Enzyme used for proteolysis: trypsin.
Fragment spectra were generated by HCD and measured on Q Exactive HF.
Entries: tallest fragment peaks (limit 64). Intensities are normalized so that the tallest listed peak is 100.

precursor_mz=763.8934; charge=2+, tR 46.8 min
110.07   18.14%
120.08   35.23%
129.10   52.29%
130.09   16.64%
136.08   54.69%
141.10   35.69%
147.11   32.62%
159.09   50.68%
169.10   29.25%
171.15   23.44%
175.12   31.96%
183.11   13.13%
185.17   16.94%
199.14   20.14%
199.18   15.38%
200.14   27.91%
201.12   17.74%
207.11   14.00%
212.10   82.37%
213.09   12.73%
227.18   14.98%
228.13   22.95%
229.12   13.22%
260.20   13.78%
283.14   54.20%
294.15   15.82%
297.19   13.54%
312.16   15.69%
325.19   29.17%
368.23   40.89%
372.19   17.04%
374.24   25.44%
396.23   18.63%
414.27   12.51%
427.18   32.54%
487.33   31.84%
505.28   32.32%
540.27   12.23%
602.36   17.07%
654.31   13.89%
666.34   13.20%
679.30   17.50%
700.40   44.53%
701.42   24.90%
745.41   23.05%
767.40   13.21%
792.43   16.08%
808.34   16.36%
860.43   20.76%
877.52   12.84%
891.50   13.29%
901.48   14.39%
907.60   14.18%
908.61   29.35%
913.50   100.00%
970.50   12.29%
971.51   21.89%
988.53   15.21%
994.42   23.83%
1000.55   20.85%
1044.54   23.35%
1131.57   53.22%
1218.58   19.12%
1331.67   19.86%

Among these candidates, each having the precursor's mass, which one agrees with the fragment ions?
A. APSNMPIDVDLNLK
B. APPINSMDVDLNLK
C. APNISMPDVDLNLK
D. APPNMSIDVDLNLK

APNISMPDVDLNLK, candidate C. The number of matched b and y ions is 7 for A, 7 for B, 12 for C and 7 for D.

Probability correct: 0.90
Peak labels:
913.50  y8+
283.14  b3+
1131.57  y10+
129.10  y1-H2O+
368.23  a4+
141.10  a2+
147.11  y1+
427.18  internal PDVD
487.33  y4+
169.10  b2+
325.19  internal PNI
374.24  y3+
701.42  y6+
1044.54  y9+
396.23  b4+
602.36  y5+
130.09  y1-NH3+
312.16  internal PDV
654.31  internal PDVDLN
260.20  y2+
540.27  internal PDVDL